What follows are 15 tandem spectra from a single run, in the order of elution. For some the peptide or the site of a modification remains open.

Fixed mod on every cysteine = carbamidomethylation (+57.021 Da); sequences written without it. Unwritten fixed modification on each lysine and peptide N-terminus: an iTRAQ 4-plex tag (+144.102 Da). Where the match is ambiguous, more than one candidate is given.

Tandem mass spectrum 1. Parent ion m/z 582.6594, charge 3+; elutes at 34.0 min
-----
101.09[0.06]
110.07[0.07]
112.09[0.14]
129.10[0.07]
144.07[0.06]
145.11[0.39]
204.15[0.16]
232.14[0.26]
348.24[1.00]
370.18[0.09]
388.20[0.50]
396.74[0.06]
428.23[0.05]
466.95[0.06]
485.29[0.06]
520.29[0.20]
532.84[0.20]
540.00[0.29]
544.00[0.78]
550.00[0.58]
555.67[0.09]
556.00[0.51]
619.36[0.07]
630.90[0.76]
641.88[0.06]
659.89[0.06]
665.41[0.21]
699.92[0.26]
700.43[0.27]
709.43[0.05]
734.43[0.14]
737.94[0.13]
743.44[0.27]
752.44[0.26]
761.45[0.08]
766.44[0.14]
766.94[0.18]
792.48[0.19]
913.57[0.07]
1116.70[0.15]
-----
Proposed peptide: SSS[+79.9663]PVKKGDGK, fairly high, 95%
Intensity explained: 51%
Assigned peaks: y2 at 348.24; y4 at 520.29; y5 at 792.48; y5 2+ at 396.74; y6 2+ at 532.84; y8 2+ at 630.90; b1 at 232.14; y9-H3PO4 2+ at 665.41; b3-H3PO4 at 388.20; a1 at 204.15; precursor-H3PO4 3+ at 550.00; int(PVKKGD) at 913.57; intact tag at 145.11

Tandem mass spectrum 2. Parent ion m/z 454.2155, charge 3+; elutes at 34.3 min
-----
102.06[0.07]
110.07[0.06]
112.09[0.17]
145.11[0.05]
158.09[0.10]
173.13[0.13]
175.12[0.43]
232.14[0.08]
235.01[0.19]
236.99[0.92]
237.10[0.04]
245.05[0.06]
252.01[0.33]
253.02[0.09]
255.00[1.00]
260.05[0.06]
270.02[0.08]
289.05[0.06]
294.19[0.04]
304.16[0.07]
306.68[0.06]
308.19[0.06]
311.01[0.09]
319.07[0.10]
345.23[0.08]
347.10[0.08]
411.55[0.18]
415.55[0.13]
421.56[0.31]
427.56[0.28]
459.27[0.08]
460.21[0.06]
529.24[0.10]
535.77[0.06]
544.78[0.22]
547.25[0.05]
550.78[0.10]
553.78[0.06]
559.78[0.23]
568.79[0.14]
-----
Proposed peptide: SINRTSSS[+79.9663]ER, low, 55% / SINRTSS[+79.9663]SER, very low, 35% / SINRTS[+79.9663]SSER, very low, 5%
Assigned peaks (first sequence): y1 at 175.12; y2 at 304.16; b1 at 232.14; b2 at 345.23; b3 at 459.27; b4 2+ at 308.19; b8 2+ at 529.24; y1-NH3 at 158.09; y4-H3PO4 at 460.21; y5-H3PO4 at 547.25; b9-H3PO4 2+ at 544.78; precursor-H3PO4 3+ at 421.56; immonium E at 102.06; immonium R-NH3 at 112.09; intact tag at 145.11

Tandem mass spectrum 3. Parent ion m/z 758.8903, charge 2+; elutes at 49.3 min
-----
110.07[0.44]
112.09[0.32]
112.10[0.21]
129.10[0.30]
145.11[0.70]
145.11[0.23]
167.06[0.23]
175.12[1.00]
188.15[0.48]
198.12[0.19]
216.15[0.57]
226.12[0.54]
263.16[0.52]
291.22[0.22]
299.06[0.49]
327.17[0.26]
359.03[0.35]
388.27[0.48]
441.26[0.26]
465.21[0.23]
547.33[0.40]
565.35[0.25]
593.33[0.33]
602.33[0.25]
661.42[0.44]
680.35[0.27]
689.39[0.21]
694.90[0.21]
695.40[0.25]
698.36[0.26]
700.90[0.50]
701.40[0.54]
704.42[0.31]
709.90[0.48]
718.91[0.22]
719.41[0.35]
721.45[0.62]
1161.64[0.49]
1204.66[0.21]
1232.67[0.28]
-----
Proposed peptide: APQTSS[+79.9663]PPPVRR, medium, 80% / something unlisted, very low, 20%
Assigned peaks: y1 at 175.12; y6 at 721.45; b1 at 216.15; b3 at 441.26; y6-NH3 at 704.42; y11-H3PO4 2+ at 602.33; b6-H3PO4 at 698.36; a1 at 188.15; precursor-H3PO4 2+ at 709.90; int(PQT) at 327.17; int(PPPVR) at 547.33; immonium R-NH3 at 112.09; intact tag at 145.11

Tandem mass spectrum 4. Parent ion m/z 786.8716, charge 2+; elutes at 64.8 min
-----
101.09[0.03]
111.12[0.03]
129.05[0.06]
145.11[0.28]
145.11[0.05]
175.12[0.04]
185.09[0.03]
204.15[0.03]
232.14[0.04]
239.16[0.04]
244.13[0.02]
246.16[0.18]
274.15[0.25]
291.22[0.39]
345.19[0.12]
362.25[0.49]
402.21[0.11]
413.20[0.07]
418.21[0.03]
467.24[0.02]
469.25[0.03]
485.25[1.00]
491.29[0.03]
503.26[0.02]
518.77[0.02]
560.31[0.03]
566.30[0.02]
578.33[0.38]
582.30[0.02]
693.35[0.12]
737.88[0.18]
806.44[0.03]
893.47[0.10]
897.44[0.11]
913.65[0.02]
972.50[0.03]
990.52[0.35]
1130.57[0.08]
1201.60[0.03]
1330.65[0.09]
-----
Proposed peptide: EAGT[+79.9663]PSLDSEAK, high, 99%
Intensity explained: 87%
Assigned peaks: y1 at 291.22; y2 at 362.25; y3 at 491.29; y4 at 578.33; y5 at 693.35; y6 at 806.44; y7 at 893.47; y8 at 990.52; b1 at 274.15; b2 at 345.19; b3 at 402.21; y4-H2O at 560.31; y8-H2O at 972.50; y10-H3PO4 at 1130.57; b4-H3PO4 at 485.25; b5-H3PO4 at 582.30; b8-H3PO4 at 897.44; a1 at 246.16; precursor-H3PO4 2+ at 737.88; int(PS) at 185.09; int(PSLD) at 413.20; intact tag at 145.11

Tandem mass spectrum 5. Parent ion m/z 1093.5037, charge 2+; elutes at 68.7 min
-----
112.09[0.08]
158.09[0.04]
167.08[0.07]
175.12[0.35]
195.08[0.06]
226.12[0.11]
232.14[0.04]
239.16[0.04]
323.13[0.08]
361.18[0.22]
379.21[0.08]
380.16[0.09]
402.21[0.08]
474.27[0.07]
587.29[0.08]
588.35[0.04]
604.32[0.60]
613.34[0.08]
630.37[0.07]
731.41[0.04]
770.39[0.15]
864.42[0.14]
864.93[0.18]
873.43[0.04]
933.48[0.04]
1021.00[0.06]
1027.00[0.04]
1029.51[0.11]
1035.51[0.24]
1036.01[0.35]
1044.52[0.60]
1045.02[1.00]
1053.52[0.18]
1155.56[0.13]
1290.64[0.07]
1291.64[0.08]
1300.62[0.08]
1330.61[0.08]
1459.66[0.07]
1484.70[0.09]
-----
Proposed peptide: SEIRESSPSNSPS[+79.9663]PQGFR, medium, 75% / SEIRESSPSNS[+79.9663]PSPQGFR, very low, 20%
Assigned peaks (first sequence): y1 at 175.12; y3 at 379.21; y5 at 604.32; b1 at 232.14; b2 at 361.18; b3 at 474.27; b4 at 630.37; b7 at 933.48; y1-NH3 at 158.09; y5-NH3 at 587.29; y7-H3PO4 at 770.39; y11-H3PO4 at 1155.56; y16-H3PO4 2+ at 864.42; b4-NH3 at 613.34; b11-H2O at 1300.62; b13-H3PO4 at 1484.70; precursor-H3PO4 2+ at 1044.52; int(PQ) at 226.12; immonium R-NH3 at 112.09; y16-H3PO4 2+ iso1 at 864.93; precursor-H3PO4 2+ iso1 at 1045.02

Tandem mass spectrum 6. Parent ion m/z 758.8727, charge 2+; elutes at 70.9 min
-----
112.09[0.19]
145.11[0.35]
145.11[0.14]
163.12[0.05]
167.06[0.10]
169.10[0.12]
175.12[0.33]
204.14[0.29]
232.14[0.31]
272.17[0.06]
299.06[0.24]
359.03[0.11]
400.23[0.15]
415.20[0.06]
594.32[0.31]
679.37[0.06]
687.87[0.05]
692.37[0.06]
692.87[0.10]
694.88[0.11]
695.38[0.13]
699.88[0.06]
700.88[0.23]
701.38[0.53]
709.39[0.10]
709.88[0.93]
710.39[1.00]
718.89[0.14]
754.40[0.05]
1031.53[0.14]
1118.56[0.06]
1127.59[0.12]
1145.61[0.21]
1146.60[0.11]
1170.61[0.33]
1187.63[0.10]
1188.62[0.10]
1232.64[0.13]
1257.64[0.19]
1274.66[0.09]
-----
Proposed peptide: SPAFTSRLS[+79.9663]GNR, medium, 65% / SPAFTS[+79.9663]RLSGNR, very low, 15% / SPAFT[+79.9663]SRLSGNR, very low, 10%
Assigned peaks (first sequence): y1 at 175.12; b1 at 232.14; b3 at 400.23; y4-H3PO4 at 415.20; y11-H3PO4 at 1187.63; y11-H3PO4 2+ at 594.32; a1 at 204.14; precursor-H3PO4 2+ at 709.88; immonium R-NH3 at 112.09; intact tag at 145.11; precursor-H3PO4 2+ iso1 at 710.39

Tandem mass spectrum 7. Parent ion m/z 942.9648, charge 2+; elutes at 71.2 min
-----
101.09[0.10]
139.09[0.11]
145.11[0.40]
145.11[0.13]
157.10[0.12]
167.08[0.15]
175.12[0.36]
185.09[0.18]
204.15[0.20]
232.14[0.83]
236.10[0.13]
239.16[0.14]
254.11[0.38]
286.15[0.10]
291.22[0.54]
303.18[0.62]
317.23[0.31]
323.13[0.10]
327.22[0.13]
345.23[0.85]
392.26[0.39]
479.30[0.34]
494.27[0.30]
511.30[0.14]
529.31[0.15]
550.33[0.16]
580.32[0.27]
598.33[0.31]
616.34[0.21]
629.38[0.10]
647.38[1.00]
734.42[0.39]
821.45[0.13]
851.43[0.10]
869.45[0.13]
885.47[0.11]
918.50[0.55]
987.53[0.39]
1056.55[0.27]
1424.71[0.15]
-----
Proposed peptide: SLPSSPSS[+79.9663]PSSPASTK, fairly high, 95%
Intensity explained: 73%
Assigned peaks: y1 at 291.22; y2 at 392.26; y3 at 479.30; y4 at 550.33; y5 at 647.38; y6 at 734.42; y7 at 821.45; y8 at 918.50; b1 at 232.14; b2 at 345.23; b4 at 529.31; b5 at 616.34; y5-H2O at 629.38; y9-H3PO4 at 987.53; y9-H3PO4 2+ at 494.27; b2-H2O at 327.22; b4-H2O at 511.30; b5-H2O at 598.33; b8-H3PO4 at 869.45; a1 at 204.15; a2 at 317.23; int(PS-CO) at 157.10; int(PS-H2O) at 167.08; int(PS) at 185.09; intact tag at 145.11

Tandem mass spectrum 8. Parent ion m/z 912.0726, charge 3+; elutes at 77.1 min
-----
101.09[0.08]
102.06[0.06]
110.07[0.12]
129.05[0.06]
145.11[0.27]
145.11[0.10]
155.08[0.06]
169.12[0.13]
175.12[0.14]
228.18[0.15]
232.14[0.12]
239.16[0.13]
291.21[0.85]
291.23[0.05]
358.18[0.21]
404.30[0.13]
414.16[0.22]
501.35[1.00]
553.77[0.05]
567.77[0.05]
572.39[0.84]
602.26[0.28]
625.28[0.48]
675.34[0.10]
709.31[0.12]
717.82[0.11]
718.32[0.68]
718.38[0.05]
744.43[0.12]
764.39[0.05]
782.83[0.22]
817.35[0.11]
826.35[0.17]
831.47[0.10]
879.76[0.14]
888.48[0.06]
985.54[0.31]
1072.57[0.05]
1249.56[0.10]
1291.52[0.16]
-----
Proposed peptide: SGS[+79.9663]EDEMKDADESPGSGDAPLK, fairly high, 85% / S[+79.9663]GSEDEMKDADESPGSGDAPLK, very low, 15%
Intensity explained: 78%
Assigned peaks (first sequence): y1 at 291.21; y2 at 404.30; y3 at 501.35; y4 at 572.39; y6 at 744.43; y7 at 831.47; y8 at 888.48; y9 at 985.54; y10 at 1072.57; b1 at 232.14; b3-H3PO4 at 358.18; b5-H3PO4 at 602.26; b8-H3PO4 2+ at 567.77; b9-H3PO4 at 1249.56; b9-H3PO4 2+ at 625.28; b11-H3PO4 2+ at 718.32; b12-H3PO4 2+ at 782.83; b13-H3PO4 2+ at 826.35; int(PG) at 155.08; int(PGSGD) at 414.16; immonium E at 102.06; intact tag at 145.11

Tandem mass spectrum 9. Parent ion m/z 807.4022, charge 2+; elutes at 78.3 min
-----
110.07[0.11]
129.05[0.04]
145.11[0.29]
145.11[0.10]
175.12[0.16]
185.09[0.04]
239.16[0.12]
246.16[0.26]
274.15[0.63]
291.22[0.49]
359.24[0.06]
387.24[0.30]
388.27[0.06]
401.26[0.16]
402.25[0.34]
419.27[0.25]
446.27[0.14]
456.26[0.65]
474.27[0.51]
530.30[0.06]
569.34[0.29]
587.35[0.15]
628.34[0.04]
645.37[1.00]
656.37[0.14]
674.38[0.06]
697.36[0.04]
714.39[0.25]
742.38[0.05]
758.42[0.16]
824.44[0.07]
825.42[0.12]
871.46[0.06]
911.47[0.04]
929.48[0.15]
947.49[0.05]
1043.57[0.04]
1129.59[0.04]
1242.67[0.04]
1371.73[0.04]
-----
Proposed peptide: ELSISQS[+79.9663]PEQK, high, 99%
Intensity explained: 85%
Assigned peaks: y1 at 291.22; y2 at 419.27; y4 at 645.37; b1 at 274.15; b2 at 387.24; b3 at 474.27; b4 at 587.35; b5 at 674.38; y2-H2O at 401.26; y2-NH3 at 402.25; y3-H2O at 530.30; y4-NH3 at 628.34; y5-H3PO4 at 714.39; y7-H3PO4 at 929.48; y9-H3PO4 at 1129.59; b3-H2O at 456.26; b4-H2O at 569.34; b5-H2O at 656.37; b7-H3PO4 at 871.46; a1 at 246.16; a2 at 359.24; a3 at 446.27; precursor-H3PO4 2+ at 758.42; intact tag at 145.11

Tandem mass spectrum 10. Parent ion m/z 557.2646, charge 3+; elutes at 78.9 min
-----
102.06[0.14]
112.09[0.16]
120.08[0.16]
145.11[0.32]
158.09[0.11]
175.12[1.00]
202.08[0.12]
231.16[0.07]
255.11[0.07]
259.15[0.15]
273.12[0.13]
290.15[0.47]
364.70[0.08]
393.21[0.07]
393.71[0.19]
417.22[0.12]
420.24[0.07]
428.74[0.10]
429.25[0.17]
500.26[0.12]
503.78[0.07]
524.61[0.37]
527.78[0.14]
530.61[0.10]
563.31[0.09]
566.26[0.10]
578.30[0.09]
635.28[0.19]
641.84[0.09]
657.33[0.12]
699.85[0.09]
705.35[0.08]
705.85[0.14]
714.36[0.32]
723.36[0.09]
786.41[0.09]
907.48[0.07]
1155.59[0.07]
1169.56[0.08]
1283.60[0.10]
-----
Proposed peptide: NSATFKS[+79.9663]FEDR, high, 99%
Intensity explained: 68%
Assigned peaks: y1 at 175.12; y2 at 290.15; y4 at 566.26; b1 at 259.15; b3 at 417.22; y1-NH3 at 158.09; y2-NH3 at 273.12; y5-H3PO4 at 635.28; y6-H3PO4 at 907.48; y7-H3PO4 2+ at 527.78; y8-H3PO4 at 1155.59; y8-H3PO4 2+ at 578.30; y10-H3PO4 2+ at 657.33; b4-H2O at 500.26; b7-H3PO4 2+ at 503.78; b9-H3PO4 2+ at 641.84; a1 at 231.16; precursor-H3PO4 3+ at 524.61; immonium E at 102.06; immonium R-NH3 at 112.09; immonium F at 120.08; intact tag at 145.11

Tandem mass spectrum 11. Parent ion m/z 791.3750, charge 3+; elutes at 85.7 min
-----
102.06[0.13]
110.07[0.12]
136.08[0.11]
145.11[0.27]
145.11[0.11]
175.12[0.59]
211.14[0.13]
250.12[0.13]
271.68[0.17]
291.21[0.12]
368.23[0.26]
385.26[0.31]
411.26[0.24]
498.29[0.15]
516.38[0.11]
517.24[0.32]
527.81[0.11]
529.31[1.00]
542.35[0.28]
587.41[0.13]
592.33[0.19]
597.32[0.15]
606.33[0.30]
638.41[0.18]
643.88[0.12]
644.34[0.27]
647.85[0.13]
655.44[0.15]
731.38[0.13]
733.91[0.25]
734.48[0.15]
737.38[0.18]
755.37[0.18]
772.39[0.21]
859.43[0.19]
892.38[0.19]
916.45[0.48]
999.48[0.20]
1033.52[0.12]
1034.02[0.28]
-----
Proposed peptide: LQRLPS[+79.9663]SSSEM[+15.9949]GSQDGSPLR, medium, 75% / LQRLPSSS[+79.9663]SEM[+15.9949]GSQDGSPLR, very low, 15% / LQRLPSS[+79.9663]SSEM[+15.9949]GSQDGSPLR, very low, 5%
Assigned peaks (first sequence): y1 at 175.12; y3 at 385.26; y5 at 529.31; y6 at 644.34; y7 at 772.39; y8 at 859.43; y9 at 916.45; b3 at 542.35; b3 2+ at 271.68; b4 at 655.44; y3-NH3 at 368.23; y7-NH3 at 755.37; y10-CH4SO at 999.48; b4-NH3 at 638.41; b5-H2O at 734.48; b6-H3PO4 2+ at 411.26; b8-H3PO4 2+ at 498.29; b10-H3PO4 2+ at 606.33; int(LP) at 211.14; immonium E at 102.06; intact tag at 145.11

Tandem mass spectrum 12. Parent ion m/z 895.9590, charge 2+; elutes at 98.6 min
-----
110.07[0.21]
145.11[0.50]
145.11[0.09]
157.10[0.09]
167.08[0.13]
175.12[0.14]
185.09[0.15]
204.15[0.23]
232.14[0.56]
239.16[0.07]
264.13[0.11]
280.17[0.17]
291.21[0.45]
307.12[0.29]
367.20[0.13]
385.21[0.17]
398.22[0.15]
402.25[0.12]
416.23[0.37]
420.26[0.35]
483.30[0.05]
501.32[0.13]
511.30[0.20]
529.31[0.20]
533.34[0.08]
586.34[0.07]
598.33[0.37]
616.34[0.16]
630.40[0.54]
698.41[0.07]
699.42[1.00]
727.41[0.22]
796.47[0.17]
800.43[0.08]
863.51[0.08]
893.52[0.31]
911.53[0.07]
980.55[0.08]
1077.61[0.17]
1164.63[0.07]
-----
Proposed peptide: SPSLSPSPPS[+79.9663]PIEK, high, 98%
Intensity explained: 79%
Assigned peaks: y1 at 291.21; y2 at 420.26; y3 at 533.34; y4 at 630.40; b1 at 232.14; b3 at 416.23; b4 at 529.31; b5 at 616.34; b7 at 800.43; y2-H2O at 402.25; y5-H3PO4 at 699.42; y6-H3PO4 at 796.47; y7-H3PO4 at 893.52; y8-H3PO4 at 980.55; y9-H3PO4 at 1077.61; y10-H3PO4 at 1164.63; b3-H2O at 398.22; b4-H2O at 511.30; b5-H2O at 598.33; a1 at 204.15; a4 at 501.32; int(PS-CO) at 157.10; int(PS-H2O) at 167.08; int(PS) at 185.09; int(PSLS) at 385.21; intact tag at 145.11

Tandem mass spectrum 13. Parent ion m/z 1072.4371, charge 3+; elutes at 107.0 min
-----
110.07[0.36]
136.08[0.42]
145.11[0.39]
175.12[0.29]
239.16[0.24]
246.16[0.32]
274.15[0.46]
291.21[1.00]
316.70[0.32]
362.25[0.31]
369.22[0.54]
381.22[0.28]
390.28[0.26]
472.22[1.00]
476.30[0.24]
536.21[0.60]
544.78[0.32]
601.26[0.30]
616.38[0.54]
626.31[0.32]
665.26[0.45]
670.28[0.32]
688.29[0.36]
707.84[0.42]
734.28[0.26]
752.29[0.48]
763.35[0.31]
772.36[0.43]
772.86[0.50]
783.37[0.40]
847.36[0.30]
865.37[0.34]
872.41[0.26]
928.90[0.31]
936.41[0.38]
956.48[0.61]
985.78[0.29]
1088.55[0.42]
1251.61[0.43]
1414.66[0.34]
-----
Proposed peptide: EM[+15.9949]DESLANLS[+79.9663]EDEYYS[+79.9663]EEERNAK, high, 99%
Intensity explained: 72%
Assigned peaks: y1 at 291.21; y2 at 362.25; y3 at 476.30; y4 2+ at 316.70; y5 2+ at 381.22; b1 at 274.15; b3 at 536.21; b4 at 665.26; b5 at 752.29; b6 at 865.37; b7 at 936.41; y8-H3PO4 at 1088.55; y8-H3PO4 2+ at 544.78; y9-H3PO4 at 1251.61; y9-H3PO4 2+ at 626.31; y10-H3PO4 at 1414.66; y10-H3PO4 2+ at 707.84; y11-H3PO4 2+ at 772.36; b3-CH4SO at 472.22; b4-CH4SO at 601.26; b5-CH4SO at 688.29; b5-H2O at 734.28; b6-H2O at 847.36; b7-CH4SO at 872.41; a1 at 246.16; immonium Y at 136.08; intact tag at 145.11; y11-H3PO4 2+ iso1 at 772.86

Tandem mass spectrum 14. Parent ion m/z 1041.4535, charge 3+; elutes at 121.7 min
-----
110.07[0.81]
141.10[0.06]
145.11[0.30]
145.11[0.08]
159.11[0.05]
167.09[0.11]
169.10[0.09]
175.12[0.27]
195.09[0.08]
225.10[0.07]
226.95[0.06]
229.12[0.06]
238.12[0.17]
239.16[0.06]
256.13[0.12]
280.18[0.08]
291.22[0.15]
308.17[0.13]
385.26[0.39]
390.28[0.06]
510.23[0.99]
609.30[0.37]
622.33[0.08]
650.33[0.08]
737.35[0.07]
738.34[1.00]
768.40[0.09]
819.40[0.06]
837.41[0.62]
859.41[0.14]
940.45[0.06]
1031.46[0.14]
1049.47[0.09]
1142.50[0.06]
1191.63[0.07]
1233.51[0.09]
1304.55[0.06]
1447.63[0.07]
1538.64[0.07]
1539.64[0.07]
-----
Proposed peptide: YSDVEVPASVTGHSFASDGDSGTCS[+79.9663]PLR, medium, 65% / YSDVEVPASVTGHSFASDGDS[+79.9663]GTCSPLR, very low, 15% / YSDVEVPASVTGHSFASDGDSGT[+79.9663]CSPLR, very low, 5%
Assigned peaks (first sequence): y1 at 175.12; y3 at 385.26; b1 at 308.17; b3 at 510.23; b4 at 609.30; b5 at 738.34; b6 at 837.41; y8-H3PO4 at 859.41; y10-H3PO4 at 1031.46; y12-H3PO4 at 1233.51; y13-H3PO4 at 1304.55; y15-H3PO4 at 1538.64; b6-H2O at 819.40; a1 at 280.18; int(PA-CO) at 141.10; int(GH-CO) at 167.09; int(PA) at 169.10; int(GH) at 195.09; int(HS) at 225.10; int(VE) at 229.12; int(PAS-H2O) at 238.12; int(PAS) at 256.13; immonium H at 110.07; intact tag at 145.11; y15-H3PO4 iso1 at 1539.64

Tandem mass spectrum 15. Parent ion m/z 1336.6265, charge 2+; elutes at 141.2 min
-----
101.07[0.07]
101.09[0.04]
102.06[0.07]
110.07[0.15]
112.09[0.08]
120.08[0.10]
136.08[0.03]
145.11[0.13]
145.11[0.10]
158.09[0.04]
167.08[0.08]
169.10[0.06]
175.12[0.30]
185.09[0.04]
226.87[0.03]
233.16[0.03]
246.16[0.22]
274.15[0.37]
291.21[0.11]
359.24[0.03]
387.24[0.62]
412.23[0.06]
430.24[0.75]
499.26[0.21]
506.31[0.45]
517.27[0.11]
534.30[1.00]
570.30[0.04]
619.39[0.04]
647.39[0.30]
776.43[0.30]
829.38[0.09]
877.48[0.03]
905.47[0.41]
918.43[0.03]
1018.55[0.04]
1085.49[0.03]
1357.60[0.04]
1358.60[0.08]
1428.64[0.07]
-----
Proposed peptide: ELFIEEIQAGSQGQAGASDS[+79.9663]PSAR, fairly high, 85% / ELFIEEIQAGSQGQAGAS[+79.9663]DSPSAR, very low, 10%
Intensity explained: 88%
Assigned peaks (first sequence): y1 at 175.12; y2 at 246.16; y4 at 430.24; b1 at 274.15; b2 at 387.24; b3 at 534.30; b4 at 647.39; b5 at 776.43; b6 at 905.47; b7 at 1018.55; y1-NH3 at 158.09; y4-H2O at 412.23; y5-H3PO4 at 499.26; y9-H3PO4 at 829.38; y12-H3PO4 at 1085.49; y15-H3PO4 at 1357.60; y16-H3PO4 at 1428.64; a2 at 359.24; a3 at 506.31; a4 at 619.39; a6 at 877.48; int(PS-H2O) at 167.08; int(PS) at 185.09; immonium Q at 101.07; immonium E at 102.06; immonium R-NH3 at 112.09; immonium F at 120.08; intact tag at 145.11

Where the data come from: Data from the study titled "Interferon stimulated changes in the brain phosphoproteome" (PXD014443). Derived from Mus musculus. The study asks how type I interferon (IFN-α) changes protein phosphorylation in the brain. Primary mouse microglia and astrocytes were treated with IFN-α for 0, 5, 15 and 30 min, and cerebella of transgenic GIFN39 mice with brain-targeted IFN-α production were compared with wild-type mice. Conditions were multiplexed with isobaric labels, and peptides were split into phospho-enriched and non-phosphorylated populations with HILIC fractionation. Experimental condition: material: primary astrocytes; extract: singly phosphorylated peptides; fraction: 2. The protein sample was treated with trypsin for digestion. Spectrometer: Q Exactive.